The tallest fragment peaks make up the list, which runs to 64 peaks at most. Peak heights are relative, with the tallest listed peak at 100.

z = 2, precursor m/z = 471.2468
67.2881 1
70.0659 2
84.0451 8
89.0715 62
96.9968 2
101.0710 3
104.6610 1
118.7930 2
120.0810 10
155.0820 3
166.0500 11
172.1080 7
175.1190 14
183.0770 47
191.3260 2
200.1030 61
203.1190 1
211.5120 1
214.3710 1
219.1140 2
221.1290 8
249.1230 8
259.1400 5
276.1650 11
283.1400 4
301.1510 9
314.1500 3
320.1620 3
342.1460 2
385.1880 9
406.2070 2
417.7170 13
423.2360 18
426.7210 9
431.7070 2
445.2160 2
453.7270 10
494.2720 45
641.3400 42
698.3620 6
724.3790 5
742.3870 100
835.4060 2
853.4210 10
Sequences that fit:
#1 AQTFAFTR - high
PTMs: none; Precursor mass error: +2.5 ppm; Matched intensity: 76%; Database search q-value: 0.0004; Stretches of unproven order: A1-Q2
Fragment ions:
  84.0451 imm(Q-NH3)
  101.0710 imm(Q)
  120.0810 imm(F)
  172.1080 a2
  175.1190 y1
  183.0770 b2-NH3
  200.1030 b2
  219.1140 internal FA
  221.1290 internal TF-CO
  249.1230 internal TF
  259.1400 y2-NH3
  276.1650 y2
  283.1400 b3-H2O
  301.1510 b3
  320.1620 internal TFA
  406.2070 y3-NH3
  423.2360 y3
  426.7210 y7-H2O^2
  494.2720 y4
  641.3400 y5
  724.3790 y6-H2O
  742.3870 y6
  853.4210 y7-NH3

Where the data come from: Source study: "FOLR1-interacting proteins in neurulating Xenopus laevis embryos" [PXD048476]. This sample is of Xenopus laevis origin. Digestion protease: trypsin. Mass spectrometer used: Q Exactive.